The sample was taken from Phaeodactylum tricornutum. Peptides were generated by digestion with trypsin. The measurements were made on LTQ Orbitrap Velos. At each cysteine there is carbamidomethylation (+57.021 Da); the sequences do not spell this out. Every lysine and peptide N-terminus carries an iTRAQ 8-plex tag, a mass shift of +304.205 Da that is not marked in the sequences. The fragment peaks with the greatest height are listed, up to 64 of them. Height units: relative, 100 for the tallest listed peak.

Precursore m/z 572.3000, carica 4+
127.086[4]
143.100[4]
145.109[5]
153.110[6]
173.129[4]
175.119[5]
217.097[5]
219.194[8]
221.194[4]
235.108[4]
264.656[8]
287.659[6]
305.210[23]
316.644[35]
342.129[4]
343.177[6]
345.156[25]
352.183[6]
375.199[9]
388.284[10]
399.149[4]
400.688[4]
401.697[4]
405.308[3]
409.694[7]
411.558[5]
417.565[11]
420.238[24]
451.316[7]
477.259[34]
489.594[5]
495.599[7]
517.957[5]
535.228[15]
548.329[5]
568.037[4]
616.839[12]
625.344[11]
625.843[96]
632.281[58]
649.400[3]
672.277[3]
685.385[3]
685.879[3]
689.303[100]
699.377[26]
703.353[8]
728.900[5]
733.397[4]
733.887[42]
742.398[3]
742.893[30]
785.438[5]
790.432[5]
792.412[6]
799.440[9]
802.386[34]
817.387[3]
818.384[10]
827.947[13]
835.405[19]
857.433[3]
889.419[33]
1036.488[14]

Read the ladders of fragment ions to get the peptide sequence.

The 4+ precursor at m/z 572.3000 corresponds to a neutral mass of 2285.171 Da.

y fragments, read from the C-terminus, starting with one water and one proton (19.018):
y1 175.119: +156.101 = R
y3 375.199: +200.080 = possibly A + E
y4 535.228: +160.029 = C(+57.02)
y5 632.281: +97.053 = P
y6 689.303: +57.022 = G
y7 802.386: +113.083 = L/I
y8 889.419: +87.033 = S
y9 1036.488: +147.069 = F
End of the y ladder to MH+: 1249.69 = an unread stretch

Series: b; read from: N-terminus; start: a proton (1.007):
b1 420.238: +419.231 = D with the terminal +304.21
b2 477.259: +57.021 = G
b4 703.353: +226.094 = possibly E + P
b5 818.384: +115.031 = D

b 818.384 plus y 1036.488 differs from the neutral mass plus two protons by 432.31 = K(+304.21)

Reading, N- to C-terminus: DG[gap 226.094]DKFSLGPC[gap 200.080]R (unresolved stretches are given as masses). Leu and Ile weigh the same, so both are written L.

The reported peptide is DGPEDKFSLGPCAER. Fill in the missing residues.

- PE: calculated 226.095, observed 226.094
- AE: calculated 200.080, observed 200.080
Calculated mass 2285.157 Da; observed 2285.171 Da.

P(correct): 0.99
Fragment assignments: 689.30: y6; 625.84: b6^2+; 632.28: y5; 733.89: b8-H2O^2+; 316.64: y5^2+; 802.39: y7; 477.26: b2; 889.42: y8; 742.89: b8^2+; 699.38: b7^2+; 345.16: y6^2+; 420.24: b1; 305.21: cleaved tag; 535.23: y4; 1036.49: y9; 827.95: b10^2+; 616.84: b6-H2O^2+; 818.38: b5; 799.44: b9^2+; 375.20: y3; 703.35: b4; 792.41: y11^2+; 175.12: y1; 790.43: b9-H2O^2+; 217.10: int(FS-H2O); 235.11: int(FS); 401.70: y7^2+; 399.15: int(GPED); 568.04: p-NH3^4+; 342.13: int(PED); 672.28: y6-NH3